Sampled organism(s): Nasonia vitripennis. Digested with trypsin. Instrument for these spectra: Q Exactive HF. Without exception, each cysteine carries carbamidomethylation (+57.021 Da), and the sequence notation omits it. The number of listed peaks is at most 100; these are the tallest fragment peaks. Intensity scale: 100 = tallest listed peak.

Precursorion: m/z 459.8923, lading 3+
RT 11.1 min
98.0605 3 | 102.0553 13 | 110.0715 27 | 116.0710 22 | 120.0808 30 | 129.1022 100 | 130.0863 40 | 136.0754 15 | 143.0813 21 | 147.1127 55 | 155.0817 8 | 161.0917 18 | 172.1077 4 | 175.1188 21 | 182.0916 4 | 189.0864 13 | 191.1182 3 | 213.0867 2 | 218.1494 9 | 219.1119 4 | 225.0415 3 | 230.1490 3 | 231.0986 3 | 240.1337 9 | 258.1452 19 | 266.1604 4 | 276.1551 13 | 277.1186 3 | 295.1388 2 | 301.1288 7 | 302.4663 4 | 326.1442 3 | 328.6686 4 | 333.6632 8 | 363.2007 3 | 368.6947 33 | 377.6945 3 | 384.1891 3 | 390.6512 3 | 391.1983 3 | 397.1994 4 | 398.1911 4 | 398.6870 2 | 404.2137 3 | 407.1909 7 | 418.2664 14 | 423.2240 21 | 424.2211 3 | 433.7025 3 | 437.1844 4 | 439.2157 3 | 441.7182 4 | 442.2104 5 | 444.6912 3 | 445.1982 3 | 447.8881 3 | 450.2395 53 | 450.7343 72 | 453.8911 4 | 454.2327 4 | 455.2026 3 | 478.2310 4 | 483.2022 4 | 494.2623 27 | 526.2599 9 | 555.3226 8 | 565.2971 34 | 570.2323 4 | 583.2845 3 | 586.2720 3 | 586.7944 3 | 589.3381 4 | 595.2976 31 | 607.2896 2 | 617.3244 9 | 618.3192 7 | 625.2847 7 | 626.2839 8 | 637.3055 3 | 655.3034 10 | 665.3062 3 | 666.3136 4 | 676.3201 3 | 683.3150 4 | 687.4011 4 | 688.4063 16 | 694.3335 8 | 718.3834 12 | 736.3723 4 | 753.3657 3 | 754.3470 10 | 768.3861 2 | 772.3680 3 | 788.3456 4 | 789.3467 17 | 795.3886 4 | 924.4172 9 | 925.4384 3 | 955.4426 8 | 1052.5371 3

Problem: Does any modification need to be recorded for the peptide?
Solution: Nope.

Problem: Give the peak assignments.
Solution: y1 at 147.11 | y2 at 276.16 | y3 at 423.22 | y4 at 494.26 | y5 at 565.30 | y6 at 694.33 | y7 at 795.39 | y7^2 at 398.19 | y8 at 924.42 | y9 at 1052.54 | y10^2 at 595.30 | y10^3 at 397.20 | b2 at 189.09 | b3 at 326.14 | b4 at 454.23 | b5 at 583.28 | b7^2 at 407.19 | b9 at 955.44 | b9^2 at 478.23 | y1-H2O at 129.10 | y1-NH3 at 130.09 | y2-H2O at 258.15 | y6-H2O at 676.32 | y10-NH3^2 at 586.79 | y11-NH3^2 at 637.31 | b4-NH3^2 at 219.11 | b6-H2O at 666.31 | b6-H2O^2 at 333.66 | b8-H2O^2 at 433.70 | b11-H2O^2 at 607.29 | a2 at 161.09 | prec-H2O^3 at 453.89 | E immonium at 102.06 | H immonium at 110.07 | F immonium at 120.08

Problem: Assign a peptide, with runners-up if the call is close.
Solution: STHKETEAAFEK - 0.99